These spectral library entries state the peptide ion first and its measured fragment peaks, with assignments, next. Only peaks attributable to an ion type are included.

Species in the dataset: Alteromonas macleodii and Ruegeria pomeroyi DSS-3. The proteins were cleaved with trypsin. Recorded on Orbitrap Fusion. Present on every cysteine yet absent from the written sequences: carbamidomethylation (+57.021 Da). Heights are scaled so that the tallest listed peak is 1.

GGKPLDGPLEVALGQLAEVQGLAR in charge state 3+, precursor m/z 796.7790
157.13   0.14 [internal-AL-28]
158.09   0.12 [y1-17]
171.11   0.16 [internal-VA]
175.12   0.52 [y1]
183.15   0.10 [internal-PL-28]
185.13   0.33 [internal-AL]
186.09   0.08 [internal-GQ]
186.12   0.08 [internal-GK]
211.14   0.17 [internal-PL]
215.14   0.13 [internal-LE-28]
226.12   0.08 [b3-17]
228.13   0.10 [internal-VQ]
242.15   0.10 [internal-QL]
243.13   0.11 [internal-LE]
246.16   0.10 [y2]
299.17   0.12 [internal-LGQ]
416.26   0.10 [y4]
544.32   0.12 [y5]
568.31   0.13 [b6]
643.39   0.17 [y6]
772.43   0.40 [y7]
843.47   1.00 [y8]
956.55   0.30 [y9]
964.51   0.14 [b10]
1134.61   0.31 [b12]
1141.64   0.41 [y11]
Posterior probability: 99%